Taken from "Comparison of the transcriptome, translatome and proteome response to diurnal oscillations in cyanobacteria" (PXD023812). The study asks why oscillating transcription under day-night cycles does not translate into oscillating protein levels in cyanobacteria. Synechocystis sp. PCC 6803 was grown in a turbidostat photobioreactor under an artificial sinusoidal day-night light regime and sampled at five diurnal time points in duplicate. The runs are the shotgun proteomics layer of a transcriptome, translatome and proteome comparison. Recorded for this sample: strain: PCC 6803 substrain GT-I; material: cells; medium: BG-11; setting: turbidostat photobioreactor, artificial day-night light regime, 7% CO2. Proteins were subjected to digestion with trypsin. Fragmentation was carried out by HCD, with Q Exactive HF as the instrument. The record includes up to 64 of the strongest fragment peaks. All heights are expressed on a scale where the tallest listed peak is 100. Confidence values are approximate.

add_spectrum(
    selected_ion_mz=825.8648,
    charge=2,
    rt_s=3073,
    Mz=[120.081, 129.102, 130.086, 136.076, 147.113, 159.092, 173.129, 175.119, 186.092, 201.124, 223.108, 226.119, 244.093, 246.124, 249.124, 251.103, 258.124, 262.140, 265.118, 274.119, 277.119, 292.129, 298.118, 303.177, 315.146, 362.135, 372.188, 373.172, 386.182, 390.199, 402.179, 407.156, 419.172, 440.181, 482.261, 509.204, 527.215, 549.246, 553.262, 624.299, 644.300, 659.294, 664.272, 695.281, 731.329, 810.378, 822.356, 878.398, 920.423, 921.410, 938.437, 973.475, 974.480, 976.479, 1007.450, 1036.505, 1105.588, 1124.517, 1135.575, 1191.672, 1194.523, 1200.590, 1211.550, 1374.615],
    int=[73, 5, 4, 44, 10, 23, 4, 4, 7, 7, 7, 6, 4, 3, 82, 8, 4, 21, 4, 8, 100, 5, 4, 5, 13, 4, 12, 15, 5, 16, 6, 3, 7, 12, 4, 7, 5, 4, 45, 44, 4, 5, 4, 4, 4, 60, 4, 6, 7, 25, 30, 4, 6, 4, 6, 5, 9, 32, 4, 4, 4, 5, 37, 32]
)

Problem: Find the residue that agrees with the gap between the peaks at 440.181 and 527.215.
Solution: The interval measures 87.034 and matches serine (S), residue mass 87.032.

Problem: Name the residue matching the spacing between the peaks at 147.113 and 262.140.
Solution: Subtraction gives 115.027, which matches the residue mass of aspartate (D) (115.027).

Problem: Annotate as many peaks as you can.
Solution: 147.113 y1 +K, 262.140 y2 +D, 390.199 y3 +Q, 553.262 y4 +Y, 624.299 y5 +A, 810.378 y6 +W, 938.437 y7 +Q, 1124.517 y8 +W, 1211.550 y9 +S, 1374.615 y10 +Y, 277.119 b2 +FE, 440.181 b3 +Y, 527.215 b4 +S, 129.102 y1-H2O, 130.086 y1-NH3, 372.188 y3-H2O, 373.172 y3-NH3, 920.423 y7-H2O, 921.410 y7-NH3, 1194.523 y9-NH3, 509.204 b4-H2O, 695.281 b5-H2O, 249.124 a2, 223.108 int YS-CO, 244.093 int QD, 246.124 int SW-CO, 251.103 int YS, 258.124 int WA, 274.119 int SW, 292.129 int YQ, 315.146 int WQ, 386.182 int QWA, 402.179 int SWQ, 407.156 int YQD, 549.246 int QWAY, 120.081 imm. F, 136.076 imm. Y, 159.092 imm. W

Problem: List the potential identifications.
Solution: FEYSWQWAYQDK
Match probability: 0.99

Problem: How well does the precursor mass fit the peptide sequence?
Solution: Theory gives m/z 825.8648; the error is then 0.0 ppm.

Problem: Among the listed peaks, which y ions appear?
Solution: y1, y2, y3, y4, y5, y6, y7, y8, y9 and y10.

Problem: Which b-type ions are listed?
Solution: b2, b3 and b4.

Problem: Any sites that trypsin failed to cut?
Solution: None present.